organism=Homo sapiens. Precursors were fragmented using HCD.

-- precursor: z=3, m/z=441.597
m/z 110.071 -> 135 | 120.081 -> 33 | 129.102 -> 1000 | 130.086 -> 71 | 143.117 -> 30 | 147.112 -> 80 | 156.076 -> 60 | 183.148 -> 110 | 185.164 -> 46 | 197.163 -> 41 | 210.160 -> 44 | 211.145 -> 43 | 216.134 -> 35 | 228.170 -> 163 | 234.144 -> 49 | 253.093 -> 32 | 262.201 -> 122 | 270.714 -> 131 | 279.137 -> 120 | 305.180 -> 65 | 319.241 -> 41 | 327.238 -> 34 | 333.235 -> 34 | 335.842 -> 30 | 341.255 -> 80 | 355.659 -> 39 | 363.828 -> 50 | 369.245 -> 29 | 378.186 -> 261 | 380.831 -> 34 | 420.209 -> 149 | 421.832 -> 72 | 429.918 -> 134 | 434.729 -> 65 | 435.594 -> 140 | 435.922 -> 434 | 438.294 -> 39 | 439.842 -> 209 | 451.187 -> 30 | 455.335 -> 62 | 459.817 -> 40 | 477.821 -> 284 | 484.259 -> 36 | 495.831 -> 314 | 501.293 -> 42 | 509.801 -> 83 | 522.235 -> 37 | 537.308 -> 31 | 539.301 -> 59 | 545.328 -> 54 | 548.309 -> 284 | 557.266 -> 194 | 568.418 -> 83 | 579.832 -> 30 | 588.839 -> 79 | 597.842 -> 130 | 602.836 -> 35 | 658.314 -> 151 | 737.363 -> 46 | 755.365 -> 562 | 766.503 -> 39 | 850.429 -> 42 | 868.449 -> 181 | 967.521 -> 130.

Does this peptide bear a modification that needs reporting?
No modification to report.

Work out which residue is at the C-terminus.
Lysine (K).

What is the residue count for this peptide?
Peptide length = 12 residues.

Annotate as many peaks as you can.
129.10 y_1-H2O, 755.37 y_7, 435.92 parent-NH3(3+), 548.31 y_10(2+), 378.19 y_7(2+), 557.27 y_5, 868.45 y_8, 228.17 b_2, 658.31 y_6, 420.21 y_4, 435.59 parent-H2O(3+), 110.07 imm(H), 967.52 y_9, 597.84 y_11(2+), 279.14 y_5(2+), 509.80 b_9(2+), 568.42 b_5, 147.11 y_1, 341.26 internal-KVL, 588.84 b_11(2+), 130.09 y_1-NH3, 434.73 y_8(2+), 305.18 y_3, 455.34 b_4, 539.30 y_10-H2O(2+), 545.33 b_10(2+), 234.14 y_2, 737.36 y_7-H2O, 210.16 b_2-H2O, 211.15 b_2-NH3, 501.29 b_9-NH3(2+), 850.43 y_8-H2O, 484.26 y_9(2+), 216.13 y_2-H2O, 333.24 b_6(2+), 327.24 internal-VKV, 253.09 internal-HD, 579.83 b_11-H2O(2+)

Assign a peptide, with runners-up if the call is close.
KVKVLPTHDASK, 99%

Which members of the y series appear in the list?
y1, y2, y3, y4, y5, y6, y7, y8, y9, y10 and y11.

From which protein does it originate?
Filamin-A (FLNA, P21333), residues 1536 to 1547.

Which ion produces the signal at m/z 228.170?
The signal at m/z 228.170 is annotated b_2: the first 2 residues (KV), charge 1+.

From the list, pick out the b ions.
b2, b4, b5, b6, b9, b10 and b11.